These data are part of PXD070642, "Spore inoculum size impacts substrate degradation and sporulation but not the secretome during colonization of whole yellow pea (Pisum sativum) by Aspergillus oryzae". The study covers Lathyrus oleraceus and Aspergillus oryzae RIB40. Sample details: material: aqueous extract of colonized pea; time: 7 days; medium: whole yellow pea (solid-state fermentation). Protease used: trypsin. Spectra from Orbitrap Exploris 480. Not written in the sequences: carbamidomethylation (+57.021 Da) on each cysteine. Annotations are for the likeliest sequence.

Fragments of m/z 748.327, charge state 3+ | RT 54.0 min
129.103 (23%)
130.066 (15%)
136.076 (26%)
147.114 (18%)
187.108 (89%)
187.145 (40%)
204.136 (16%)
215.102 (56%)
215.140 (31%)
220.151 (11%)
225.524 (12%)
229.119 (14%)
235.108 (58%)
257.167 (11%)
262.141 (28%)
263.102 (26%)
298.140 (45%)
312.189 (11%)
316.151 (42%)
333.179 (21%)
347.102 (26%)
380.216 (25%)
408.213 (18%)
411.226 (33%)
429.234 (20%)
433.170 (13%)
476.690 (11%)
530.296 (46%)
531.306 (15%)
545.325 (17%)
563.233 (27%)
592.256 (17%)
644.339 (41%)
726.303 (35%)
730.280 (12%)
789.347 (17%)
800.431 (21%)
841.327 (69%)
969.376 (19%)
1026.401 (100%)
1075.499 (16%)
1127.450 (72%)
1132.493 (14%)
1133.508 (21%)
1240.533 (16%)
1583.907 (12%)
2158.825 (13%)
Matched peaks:
* 147.114 = y1
* 262.141 = y2
* 333.179 = y3
* 563.233 = y5
* 726.303 = y6
* 841.327 = y7
* 969.376 = y8
* 1026.401 = y9
* 1127.450 = y10
* 1240.533 = y11
* 215.102 = b2
* 316.151 = b3
* 429.234 = b4
* 129.103 = y1-H2O
* 298.140 = b3-H2O
* 411.226 = b4-H2O
* 187.108 = a2
* 187.145 = int. TI-CO
* 215.140 = int. TI
* 229.119 = int. VE
* 347.102 = int. ECG
* 136.076 = Y immonium
Proposed sequence: DVTIVECGELTGQDYDDADK
Reliability: secure
Mods: only the fixed ones; Bonds covered: 13 of 19; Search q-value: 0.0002; Protein: Peptidyl-prolyl cis-trans isomerase D (cpr6, Q2U0E0); Residues: 164-183; Protein's organism: Aspergillus oryzae